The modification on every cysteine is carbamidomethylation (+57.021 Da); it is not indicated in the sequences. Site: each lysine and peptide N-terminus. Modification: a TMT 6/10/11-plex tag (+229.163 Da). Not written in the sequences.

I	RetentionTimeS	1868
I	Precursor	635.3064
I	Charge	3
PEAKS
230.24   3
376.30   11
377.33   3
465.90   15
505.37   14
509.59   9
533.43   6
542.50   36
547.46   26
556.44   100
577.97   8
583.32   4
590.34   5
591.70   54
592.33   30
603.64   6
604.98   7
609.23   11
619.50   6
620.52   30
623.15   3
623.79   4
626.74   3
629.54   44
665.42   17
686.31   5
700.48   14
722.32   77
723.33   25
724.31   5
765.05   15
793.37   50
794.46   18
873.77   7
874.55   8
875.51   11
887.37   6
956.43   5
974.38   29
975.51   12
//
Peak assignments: 376.30 (y1), 505.37 (y2), 665.42 (y3), 722.32 (y4), 793.37 (y5), 465.90 (y6 2+), 509.59 (y7 2+), 590.34 (b3), 887.37 (b6), 974.38 (b7), 556.44 (b8 2+), 591.70 (b9 2+), 620.52 (b10 2+), 700.48 (b11 2+), 765.05 (b12 2+), 956.43 (b7-H2O), 547.46 (b8-H2O 2+), 629.54 (precursor-H2O 3+), 377.33 (y1 iso1), 723.33 (y4 iso1), 794.46 (y5 iso1), 975.51 (b7 iso1)
Best hit: TCVAD(-18.01)ESHAGCEK
Assignment confidence: tentative, 55%
Also possible: TCVADE(-18.01)SHAGCEK, doubtful, 25%; T(-18.01)CVADESHAGCEK, doubtful, 5%
Protein: Albumin (ALB, P02769)

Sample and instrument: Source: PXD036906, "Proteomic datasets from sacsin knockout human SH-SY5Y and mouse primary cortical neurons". The sample originates from Mus musculus. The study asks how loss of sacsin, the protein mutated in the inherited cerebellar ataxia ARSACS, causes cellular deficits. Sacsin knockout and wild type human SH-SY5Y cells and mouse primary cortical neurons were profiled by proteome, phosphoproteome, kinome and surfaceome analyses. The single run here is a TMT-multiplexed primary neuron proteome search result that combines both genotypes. Digestion was done with trypsin. Peptide fragmentation: CID. Fragments were measured at unit resolution, so match them within 0.5 m/z.